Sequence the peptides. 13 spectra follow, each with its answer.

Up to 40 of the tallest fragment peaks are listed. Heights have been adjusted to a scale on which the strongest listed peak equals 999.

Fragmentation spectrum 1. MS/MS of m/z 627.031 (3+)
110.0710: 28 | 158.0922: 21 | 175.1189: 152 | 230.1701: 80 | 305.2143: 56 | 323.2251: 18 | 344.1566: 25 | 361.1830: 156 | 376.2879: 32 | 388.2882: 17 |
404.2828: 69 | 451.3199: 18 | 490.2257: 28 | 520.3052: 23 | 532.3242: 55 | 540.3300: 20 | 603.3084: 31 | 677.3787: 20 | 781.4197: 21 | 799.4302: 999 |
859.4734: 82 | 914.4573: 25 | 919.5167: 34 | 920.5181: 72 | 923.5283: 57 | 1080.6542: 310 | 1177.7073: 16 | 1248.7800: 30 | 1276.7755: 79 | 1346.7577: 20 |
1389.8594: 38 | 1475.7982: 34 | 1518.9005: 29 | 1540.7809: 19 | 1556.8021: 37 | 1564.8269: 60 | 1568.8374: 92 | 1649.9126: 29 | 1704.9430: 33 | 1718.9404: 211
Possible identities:
* [+304.2071]-VEK[+304.2071]DPVLEGER	0.99
Species: Mus musculus
Stretches of unproven order: G9-E10
Peak annotations: y_1-NH3 at 158.0922; y_1 at 175.1189; cleaved tag at 305.2143; y_3-NH3 at 344.1566; y_3 at 361.1830; a_1 at 376.2879; b_1 at 404.2828; y_4 at 490.2257; y_5 at 603.3084; EK[+304.2071]D internal at 677.3787; y_7-H2O at 781.4197; y_7 at 799.4302; y_8 at 914.4573; b_4 at 1080.6542; b_5 at 1177.7073; a_6 at 1248.7800; b_6 at 1276.7755; y_9 at 1346.7577; b_7 at 1389.8594; y_10 at 1475.7982; b_8 at 1518.9005

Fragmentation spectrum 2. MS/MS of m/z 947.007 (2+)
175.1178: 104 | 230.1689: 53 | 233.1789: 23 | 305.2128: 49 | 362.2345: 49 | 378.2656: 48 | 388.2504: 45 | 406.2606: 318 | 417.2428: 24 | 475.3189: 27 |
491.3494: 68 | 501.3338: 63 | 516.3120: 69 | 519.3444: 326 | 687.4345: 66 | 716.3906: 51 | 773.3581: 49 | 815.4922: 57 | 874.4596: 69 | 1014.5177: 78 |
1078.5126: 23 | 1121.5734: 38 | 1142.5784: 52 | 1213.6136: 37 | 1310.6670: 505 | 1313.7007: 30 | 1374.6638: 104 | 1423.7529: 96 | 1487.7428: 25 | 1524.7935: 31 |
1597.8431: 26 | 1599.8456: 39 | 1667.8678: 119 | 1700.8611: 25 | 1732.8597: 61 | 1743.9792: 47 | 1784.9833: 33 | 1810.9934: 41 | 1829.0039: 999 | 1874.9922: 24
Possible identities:
* [+304.2071]-TLPAQGM[+15.9949]GTAEVLER	0.99
Species: Mus musculus
Stretches of unproven order: P3-A4, G6-M7, G8-T9, A10-E11, L13-E14
Peak annotations: y_1 at 175.1178; cleaved tag at 305.2128; a_1 at 378.2656; b_1 at 406.2606; y_3 at 417.2428; a_2 at 491.3494; b_2-H2O at 501.3338; y_4 at 516.3120; b_2 at 519.3444; b_4 at 687.4345; y_6 at 716.3906; b_5 at 815.4922; y_8 at 874.4596; y_10-CH4SO at 1014.5177; y_10 at 1078.5126; y_11-CH4SO at 1142.5784; y_12-CH4SO at 1213.6136; y_13-CH4SO at 1310.6670; b_11-CH4SO at 1313.7007; y_13 at 1374.6638; y_14-CH4SO at 1423.7529; y_14 at 1487.7428

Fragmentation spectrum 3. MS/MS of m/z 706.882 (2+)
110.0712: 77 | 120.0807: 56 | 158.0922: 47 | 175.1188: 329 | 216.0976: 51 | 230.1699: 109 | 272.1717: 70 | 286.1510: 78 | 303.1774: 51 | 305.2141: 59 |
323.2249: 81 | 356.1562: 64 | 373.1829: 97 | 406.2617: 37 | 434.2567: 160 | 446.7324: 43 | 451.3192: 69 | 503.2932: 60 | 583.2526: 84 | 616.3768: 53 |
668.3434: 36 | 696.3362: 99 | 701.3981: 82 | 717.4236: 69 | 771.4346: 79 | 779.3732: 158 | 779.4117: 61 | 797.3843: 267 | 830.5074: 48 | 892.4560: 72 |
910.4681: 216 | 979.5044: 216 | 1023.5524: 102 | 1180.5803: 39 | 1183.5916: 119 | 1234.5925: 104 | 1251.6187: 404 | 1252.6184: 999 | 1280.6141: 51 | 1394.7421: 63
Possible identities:
* [+304.2071]-EC[+45.9877]LTLLSQR	0.90
Species: Mus musculus
Peak annotations: y_1-NH3 at 158.0922; y_1 at 175.1188; SQ internal at 216.0976; y_2-NH3 at 286.1510; y_2 at 303.1774; cleaved tag at 305.2141; y_3-NH3 at 373.1829; a_1 at 406.2617; b_1 at 434.2567; y_4 at 503.2932; b_2 at 583.2526; y_5 at 616.3768; a_3 at 668.3434; b_3 at 696.3362; y_6 at 717.4236; b_4-H2O at 779.3732; b_4 at 797.3843; y_7 at 830.5074; b_5-H2O at 892.4560; b_5 at 910.4681; y_8 at 979.5044; b_6 at 1023.5524

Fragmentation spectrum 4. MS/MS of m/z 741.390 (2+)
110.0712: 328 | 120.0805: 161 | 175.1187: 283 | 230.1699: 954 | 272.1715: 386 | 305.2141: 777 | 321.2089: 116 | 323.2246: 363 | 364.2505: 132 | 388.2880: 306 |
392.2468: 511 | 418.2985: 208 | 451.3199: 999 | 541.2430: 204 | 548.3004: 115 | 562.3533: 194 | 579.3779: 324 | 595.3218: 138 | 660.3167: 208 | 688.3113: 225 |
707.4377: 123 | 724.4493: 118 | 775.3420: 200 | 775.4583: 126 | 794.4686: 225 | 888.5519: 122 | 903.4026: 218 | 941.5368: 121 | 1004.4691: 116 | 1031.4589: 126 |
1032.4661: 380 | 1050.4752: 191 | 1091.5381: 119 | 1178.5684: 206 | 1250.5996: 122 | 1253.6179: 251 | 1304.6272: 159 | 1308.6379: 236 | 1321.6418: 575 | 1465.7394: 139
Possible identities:
* [+304.2071]-SC[+45.9877]FSQQK[+304.2071]	0.90
Species: Mus musculus
Peak annotations: immonium F at 120.0805; cleaved tag at 305.2141; a_1 at 364.2505; b_1 at 392.2468; y_1 at 451.3199; b_2 at 541.2430; y_2-NH3 at 562.3533; y_2 at 579.3779; a_3 at 660.3167; b_3 at 688.3113; y_3 at 707.4377; b_4 at 775.3420; y_4 at 794.4686; b_5 at 903.4026; y_5 at 941.5368; b_6 at 1031.4589

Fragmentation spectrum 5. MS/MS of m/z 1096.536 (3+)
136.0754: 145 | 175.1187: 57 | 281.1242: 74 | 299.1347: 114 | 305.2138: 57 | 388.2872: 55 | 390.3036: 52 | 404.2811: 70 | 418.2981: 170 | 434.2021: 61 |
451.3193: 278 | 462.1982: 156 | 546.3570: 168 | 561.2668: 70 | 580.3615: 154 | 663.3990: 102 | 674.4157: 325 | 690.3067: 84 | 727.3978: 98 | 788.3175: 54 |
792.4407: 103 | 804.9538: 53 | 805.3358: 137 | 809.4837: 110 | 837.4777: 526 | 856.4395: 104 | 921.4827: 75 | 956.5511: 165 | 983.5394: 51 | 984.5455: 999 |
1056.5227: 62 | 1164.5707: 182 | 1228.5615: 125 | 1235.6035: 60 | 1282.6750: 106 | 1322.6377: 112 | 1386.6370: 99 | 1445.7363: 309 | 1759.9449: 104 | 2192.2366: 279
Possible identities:
* [+304.2071]-IQQYFPSNYVEDISAGDAEEM[+15.9949]EK[+304.2071]	0.99
Species: Mus musculus
Stretches of unproven order: P6-N8, V10-I13, S14-A15, G16-D17, A18-E19
Peak annotations: immonium Y at 136.0754; PSN-H2O internal at 281.1242; PSN internal at 299.1347; cleaved tag at 305.2138; a_1 at 390.3036; b_1 at 418.2981; y_1 at 451.3193; PSNY internal at 462.1982; b_2 at 546.3570; PSNYV internal at 561.2668; y_2 at 580.3615; y_3-CH4SO at 663.3990; b_3 at 674.4157; PSNYVE internal at 690.3067; y_3 at 727.3978; y_4-CH4SO at 792.4407; a_4 at 809.4837; b_4 at 837.4777; y_4 at 856.4395; y_5-CH4SO at 921.4827; a_5 at 956.5511; b_5 at 984.5455; y_6 at 1056.5227; y_8-CH4SO at 1164.5707; y_8 at 1228.5615; y_9-CH4SO at 1235.6035; b_8 at 1282.6750; y_10-CH4SO at 1322.6377; y_10 at 1386.6370; b_9 at 1445.7363

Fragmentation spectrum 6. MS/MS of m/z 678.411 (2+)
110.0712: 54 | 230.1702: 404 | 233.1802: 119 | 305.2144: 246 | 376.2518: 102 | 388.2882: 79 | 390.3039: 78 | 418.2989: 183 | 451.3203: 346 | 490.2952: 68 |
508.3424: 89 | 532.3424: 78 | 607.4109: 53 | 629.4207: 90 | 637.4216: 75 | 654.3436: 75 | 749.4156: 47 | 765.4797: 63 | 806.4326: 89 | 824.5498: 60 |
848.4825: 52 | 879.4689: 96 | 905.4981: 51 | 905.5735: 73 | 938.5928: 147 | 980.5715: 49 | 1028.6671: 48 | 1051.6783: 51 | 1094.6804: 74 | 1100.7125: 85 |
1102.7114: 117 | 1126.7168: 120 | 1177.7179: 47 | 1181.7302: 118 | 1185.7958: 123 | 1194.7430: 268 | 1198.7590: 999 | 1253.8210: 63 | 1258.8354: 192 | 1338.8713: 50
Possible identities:
* [+304.2071]-ANTGASVK[+304.2071]	0.99
Species: Mus musculus
Stretches of unproven order: G4-A5
Peak annotations: cleaved tag at 305.2144; b_1 at 376.2518; y_1 at 451.3203; b_2 at 490.2952; y_3 at 637.4216; y_5 at 765.4797; b_6 at 806.4326; b_7 at 905.4981; y_7 at 980.5715

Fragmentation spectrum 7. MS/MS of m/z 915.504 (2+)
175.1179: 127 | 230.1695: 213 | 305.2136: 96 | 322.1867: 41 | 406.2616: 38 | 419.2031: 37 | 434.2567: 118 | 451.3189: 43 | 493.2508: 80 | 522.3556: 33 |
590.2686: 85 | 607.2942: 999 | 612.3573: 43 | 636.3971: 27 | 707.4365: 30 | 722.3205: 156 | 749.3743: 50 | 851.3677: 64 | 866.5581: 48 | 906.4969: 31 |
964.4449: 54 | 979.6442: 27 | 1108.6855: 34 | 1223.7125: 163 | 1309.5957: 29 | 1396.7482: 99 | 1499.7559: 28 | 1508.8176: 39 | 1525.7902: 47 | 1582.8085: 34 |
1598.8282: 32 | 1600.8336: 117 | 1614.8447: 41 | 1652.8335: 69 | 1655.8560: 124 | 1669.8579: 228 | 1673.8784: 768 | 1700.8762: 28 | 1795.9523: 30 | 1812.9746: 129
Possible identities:
* [+304.2071]-EK[+304.2071]IEDNGNFR	0.99
Stretches of unproven order: G7-N8
Peak annotations: y_1 at 175.1179; cleaved tag at 305.2136; y_2 at 322.1867; a_1 at 406.2616; y_3-NH3 at 419.2031; b_1 at 434.2567; y_4 at 493.2508; y_5-NH3 at 590.2686; y_5 at 607.2942; b_5 2+ at 612.3573; y_6 at 722.3205; y_7 at 851.3677; b_2 at 866.5581; precursor-H2O 2+ at 906.4969; y_8 at 964.4449; b_3 at 979.6442; b_4 at 1108.6855; b_5 at 1223.7125; y_9 at 1396.7482; b_8 at 1508.8176

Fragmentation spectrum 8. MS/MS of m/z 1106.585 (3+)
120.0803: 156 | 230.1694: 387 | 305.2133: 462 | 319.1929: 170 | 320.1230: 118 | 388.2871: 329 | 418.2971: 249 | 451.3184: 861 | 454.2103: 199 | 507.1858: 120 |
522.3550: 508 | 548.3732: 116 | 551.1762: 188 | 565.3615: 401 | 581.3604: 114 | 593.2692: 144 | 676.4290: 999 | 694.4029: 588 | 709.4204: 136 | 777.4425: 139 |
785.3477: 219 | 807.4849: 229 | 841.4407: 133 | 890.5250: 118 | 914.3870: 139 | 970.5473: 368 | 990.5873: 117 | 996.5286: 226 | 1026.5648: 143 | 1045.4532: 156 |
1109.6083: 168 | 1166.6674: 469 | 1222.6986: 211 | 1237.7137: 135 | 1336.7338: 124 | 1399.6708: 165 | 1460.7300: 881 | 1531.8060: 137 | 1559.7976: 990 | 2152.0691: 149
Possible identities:
* [+304.2071]-C[+45.9877]TTEENK[+304.2071]VPYFNAPVYLENK[+304.2071]	0.90
Species: Mus musculus
Peak annotations: immonium F at 120.0803; cleaved tag at 305.2133; y_1 at 451.3184; b_1 at 454.2103; y_2 at 565.3615; PYFNA internal at 593.2692; y_3 at 694.4029; b_4 at 785.3477; y_4 at 807.4849; b_5 at 914.3870; y_5 at 970.5473; y_7 at 1166.6674; y_8 at 1237.7137; b_7 at 1460.7300; a_8 at 1531.8060; b_8 at 1559.7976; b_13 at 2152.0691

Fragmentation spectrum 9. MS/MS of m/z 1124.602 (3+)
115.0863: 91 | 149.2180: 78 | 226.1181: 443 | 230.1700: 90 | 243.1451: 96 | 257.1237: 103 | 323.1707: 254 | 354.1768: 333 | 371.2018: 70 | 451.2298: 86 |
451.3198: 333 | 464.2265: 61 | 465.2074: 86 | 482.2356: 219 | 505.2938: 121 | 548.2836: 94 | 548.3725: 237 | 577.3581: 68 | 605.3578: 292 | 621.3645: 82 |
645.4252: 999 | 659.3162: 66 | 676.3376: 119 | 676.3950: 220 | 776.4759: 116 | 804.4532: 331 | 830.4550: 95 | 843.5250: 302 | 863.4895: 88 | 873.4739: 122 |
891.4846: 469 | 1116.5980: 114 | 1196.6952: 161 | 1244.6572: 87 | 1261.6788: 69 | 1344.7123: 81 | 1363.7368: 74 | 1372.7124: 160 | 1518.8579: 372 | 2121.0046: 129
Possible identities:
* [+304.2071]-GSGVAQSPQQQPQQQPPQPQQPTPPK[+304.2071]	0.99
Species: Mus musculus
Stretches of unproven order: G1-V4, P8-Q9, P12-Q15, P16-Q18, P19-Q21, P22-T23
Peak annotations: PQ internal at 226.1181; QQ internal at 257.1237; QPP internal at 323.1707; PQQ internal at 354.1768; QQPP internal at 451.2298; y_1 at 451.3198; PQQQ internal at 482.2356; PPQPQ internal at 548.2836; y_2 at 548.3725; b_4 at 605.3578; y_3 at 645.4252; PQQQPP internal at 676.3376; b_5 at 676.3950; b_6 at 804.4532; y_5 at 843.5250; a_7 at 863.4895; b_7-H2O at 873.4739; b_7 at 891.4846; b_9 at 1116.5980; y_8 at 1196.6952; b_10 at 1244.6572; a_11 at 1344.7123; b_11 at 1372.7124; y_11 at 1518.8579

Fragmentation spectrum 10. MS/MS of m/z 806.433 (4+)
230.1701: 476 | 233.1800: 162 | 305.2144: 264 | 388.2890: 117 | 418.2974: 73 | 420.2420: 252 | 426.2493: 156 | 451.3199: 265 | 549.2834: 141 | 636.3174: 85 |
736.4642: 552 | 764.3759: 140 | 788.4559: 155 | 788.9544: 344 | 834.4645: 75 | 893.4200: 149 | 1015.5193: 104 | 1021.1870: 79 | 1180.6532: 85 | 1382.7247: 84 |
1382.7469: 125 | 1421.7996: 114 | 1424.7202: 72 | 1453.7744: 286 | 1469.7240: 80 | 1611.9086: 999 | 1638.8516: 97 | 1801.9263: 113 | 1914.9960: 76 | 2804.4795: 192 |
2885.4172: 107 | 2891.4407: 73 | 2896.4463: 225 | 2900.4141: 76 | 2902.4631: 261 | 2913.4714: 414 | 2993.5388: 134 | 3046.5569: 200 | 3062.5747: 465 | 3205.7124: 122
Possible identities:
* [+304.2071]-DESQEGK[+304.2071]QQYLQSIEDREK[+304.2071]	0.99
Species: Mus musculus
Stretches of unproven order: G6-K7, S13-E15, R17-E18
Peak annotations: cleaved tag at 305.2144; b_1 at 420.2420; y_4 2+ at 426.2493; y_1 at 451.3199; b_2 at 549.2834; b_3 at 636.3174; y_3 at 736.4642; b_4 at 764.3759; y_4-NH3 at 834.4645; b_5 at 893.4200; y_7 at 1180.6532; b_7 at 1382.7469; y_9 at 1421.7996; b_9 at 1638.8516; b_10 at 1801.9263; b_11 at 1914.9960

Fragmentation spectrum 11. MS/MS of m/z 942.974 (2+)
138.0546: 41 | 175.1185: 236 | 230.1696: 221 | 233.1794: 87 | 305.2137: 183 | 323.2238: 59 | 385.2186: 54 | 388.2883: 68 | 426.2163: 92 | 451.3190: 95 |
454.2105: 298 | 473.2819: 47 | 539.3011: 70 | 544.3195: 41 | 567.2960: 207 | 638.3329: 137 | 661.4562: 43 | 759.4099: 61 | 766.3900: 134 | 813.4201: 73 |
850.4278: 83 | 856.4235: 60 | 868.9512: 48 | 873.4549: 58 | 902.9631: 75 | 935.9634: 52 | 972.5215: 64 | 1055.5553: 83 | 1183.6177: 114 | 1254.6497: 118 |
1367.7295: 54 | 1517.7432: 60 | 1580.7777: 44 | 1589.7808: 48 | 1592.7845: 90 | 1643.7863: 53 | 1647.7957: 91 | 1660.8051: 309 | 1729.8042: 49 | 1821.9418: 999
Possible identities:
* [+304.2071]-C[+45.9877]IAQM[+15.9949]VNSQAANIR	0.90
Species: Mus musculus
Peak annotations: y_1 at 175.1185; cleaved tag at 305.2137; y_3-NH3 at 385.2186; a_1 at 426.2163; b_1 at 454.2105; y_4 at 473.2819; a_2 at 539.3011; y_5 at 544.3195; b_2 at 567.2960; b_3 at 638.3329; y_7 at 759.4099; b_4 at 766.3900; y_8-NH3 at 856.4235; y_8 at 873.4549; y_9 at 972.5215; y_10-CH4SO at 1055.5553; y_11-CH4SO at 1183.6177; y_12-CH4SO at 1254.6497; y_13-CH4SO at 1367.7295

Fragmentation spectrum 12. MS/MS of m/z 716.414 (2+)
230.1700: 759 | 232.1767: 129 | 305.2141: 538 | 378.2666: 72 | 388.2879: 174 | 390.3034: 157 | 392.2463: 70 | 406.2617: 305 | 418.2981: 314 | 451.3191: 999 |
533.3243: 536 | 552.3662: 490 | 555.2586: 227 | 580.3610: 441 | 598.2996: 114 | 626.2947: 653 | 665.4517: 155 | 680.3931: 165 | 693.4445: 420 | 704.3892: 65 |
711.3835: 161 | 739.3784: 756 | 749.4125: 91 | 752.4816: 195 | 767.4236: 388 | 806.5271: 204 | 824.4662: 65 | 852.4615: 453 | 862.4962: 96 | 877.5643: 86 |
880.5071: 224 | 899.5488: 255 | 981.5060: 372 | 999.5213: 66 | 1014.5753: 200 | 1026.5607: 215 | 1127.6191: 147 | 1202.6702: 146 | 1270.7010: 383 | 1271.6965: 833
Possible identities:
* [+304.2071]-TC[+45.9877]ALLEK[+304.2071]	0.90
Species: Mus musculus
Peak annotations: cleaved tag at 305.2141; a_1 at 378.2666; b_1 at 406.2617; y_1 at 451.3191; b_2 at 555.2586; y_2 at 580.3610; a_3 at 598.2996; b_3 at 626.2947; y_3 at 693.4445; a_4 at 711.3835; b_4 at 739.3784; y_4 at 806.5271; a_5 at 824.4662; b_5 at 852.4615; y_5 at 877.5643; b_6 at 981.5060; y_6 at 1026.5607

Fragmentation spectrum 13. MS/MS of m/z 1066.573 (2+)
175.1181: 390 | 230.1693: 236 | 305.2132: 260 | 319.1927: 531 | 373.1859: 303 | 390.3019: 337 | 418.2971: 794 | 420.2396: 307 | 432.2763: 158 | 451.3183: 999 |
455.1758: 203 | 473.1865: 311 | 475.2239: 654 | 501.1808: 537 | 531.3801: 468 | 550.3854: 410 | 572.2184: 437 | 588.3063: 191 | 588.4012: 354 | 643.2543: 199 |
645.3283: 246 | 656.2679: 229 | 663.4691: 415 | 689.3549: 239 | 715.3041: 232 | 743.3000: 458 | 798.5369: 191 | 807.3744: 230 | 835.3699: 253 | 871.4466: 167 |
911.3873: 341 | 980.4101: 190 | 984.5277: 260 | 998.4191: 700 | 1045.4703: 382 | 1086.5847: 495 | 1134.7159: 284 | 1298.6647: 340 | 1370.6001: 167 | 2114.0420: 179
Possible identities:
* [+304.2071]-DC[+45.9877]SSPASPFQVLVK[+304.2071]	0.90
Species: Mus musculus
Peak annotations: cleaved tag at 305.2132; PFQ internal at 373.1859; b_1 at 420.2396; y_1 at 451.3183; y_2 at 550.3854; b_3 at 656.2679; y_3 at 663.4691; a_4 at 715.3041; b_4 at 743.3000; b_6 at 911.3873; b_7-H2O at 980.4101; b_7 at 998.4191; y_7 at 1134.7159; b_10 at 1370.6001

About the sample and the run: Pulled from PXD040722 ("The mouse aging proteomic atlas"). The biological source of the sample is Mus musculus. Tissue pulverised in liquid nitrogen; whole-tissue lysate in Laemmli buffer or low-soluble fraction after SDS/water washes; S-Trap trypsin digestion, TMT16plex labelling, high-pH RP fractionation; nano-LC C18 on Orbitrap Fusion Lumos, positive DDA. Enzyme: trypsin. Note that the instrument was Orbitrap Fusion Lumos.